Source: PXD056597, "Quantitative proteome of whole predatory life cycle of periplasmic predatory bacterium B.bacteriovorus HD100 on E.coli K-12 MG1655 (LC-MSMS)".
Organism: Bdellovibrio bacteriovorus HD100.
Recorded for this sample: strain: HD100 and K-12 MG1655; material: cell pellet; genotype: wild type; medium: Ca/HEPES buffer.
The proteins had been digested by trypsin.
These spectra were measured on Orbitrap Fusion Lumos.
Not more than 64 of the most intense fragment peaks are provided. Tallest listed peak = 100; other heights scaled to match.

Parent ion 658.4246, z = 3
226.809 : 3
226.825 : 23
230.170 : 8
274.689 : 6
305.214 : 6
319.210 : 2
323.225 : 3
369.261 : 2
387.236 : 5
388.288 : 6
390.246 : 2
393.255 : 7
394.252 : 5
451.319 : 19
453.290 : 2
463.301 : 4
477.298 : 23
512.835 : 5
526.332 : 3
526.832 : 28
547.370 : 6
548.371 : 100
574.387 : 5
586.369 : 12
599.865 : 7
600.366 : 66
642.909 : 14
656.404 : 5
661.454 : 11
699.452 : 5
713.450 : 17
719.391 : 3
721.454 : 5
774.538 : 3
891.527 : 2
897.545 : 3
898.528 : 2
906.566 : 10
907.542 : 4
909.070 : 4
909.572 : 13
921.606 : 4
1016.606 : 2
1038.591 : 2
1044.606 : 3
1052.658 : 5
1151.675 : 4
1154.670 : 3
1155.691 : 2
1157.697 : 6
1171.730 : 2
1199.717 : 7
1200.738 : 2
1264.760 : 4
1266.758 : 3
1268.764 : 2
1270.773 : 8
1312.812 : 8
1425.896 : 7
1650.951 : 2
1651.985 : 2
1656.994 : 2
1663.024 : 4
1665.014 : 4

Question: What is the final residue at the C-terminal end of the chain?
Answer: Residue: lysine (K).

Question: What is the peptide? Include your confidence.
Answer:
1. (tmtpro)-K(tmtpro)SEVFLIPK(tmtpro) 0.99

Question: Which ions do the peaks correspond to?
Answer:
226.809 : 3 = unassigned
226.825 : 23 = unassigned
230.170 : 8 = unassigned
274.689 : 6 = y2++
305.214 : 6 = intact tag
319.210 : 2 = unassigned
323.225 : 3 = unassigned
369.261 : 2 = b1++
387.236 : 5 = unassigned
388.288 : 6 = unassigned
390.246 : 2 = unassigned
393.255 : 7 = unassigned
394.252 : 5 = unassigned
451.319 : 19 = y1
453.290 : 2 = unassigned
463.301 : 4 = unassigned
477.298 : 23 = b3++
512.835 : 5 = unassigned
526.332 : 3 = unassigned
526.832 : 28 = b4++
547.370 : 6 = unassigned
548.371 : 100 = y2
574.387 : 5 = unassigned
586.369 : 12 = unassigned
599.865 : 7 = unassigned
600.366 : 66 = b5++
642.909 : 14 = unassigned
656.404 : 5 = unassigned
661.454 : 11 = y3
699.452 : 5 = unassigned
713.450 : 17 = b7++
719.391 : 3 = unassigned
721.454 : 5 = unassigned
774.538 : 3 = y4
891.527 : 2 = unassigned
897.545 : 3 = unassigned
898.528 : 2 = unassigned
906.566 : 10 = unassigned
907.542 : 4 = unassigned
909.070 : 4 = unassigned
909.572 : 13 = unassigned
921.606 : 4 = y5
1016.606 : 2 = unassigned
1038.591 : 2 = unassigned
1044.606 : 3 = unassigned
1052.658 : 5 = b4
1151.675 : 4 = unassigned
1154.670 : 3 = unassigned
1155.691 : 2 = unassigned
1157.697 : 6 = unassigned
1171.730 : 2 = a5
1199.717 : 7 = b5
1200.738 : 2 = unassigned
1264.760 : 4 = unassigned
1266.758 : 3 = unassigned
1268.764 : 2 = unassigned
1270.773 : 8 = unassigned
1312.812 : 8 = b6
1425.896 : 7 = b7
1650.951 : 2 = unassigned
1651.985 : 2 = unassigned
1656.994 : 2 = unassigned
1663.024 : 4 = unassigned
1665.014 : 4 = unassigned

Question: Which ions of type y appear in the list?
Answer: y1, y2, y3, y4 and y5.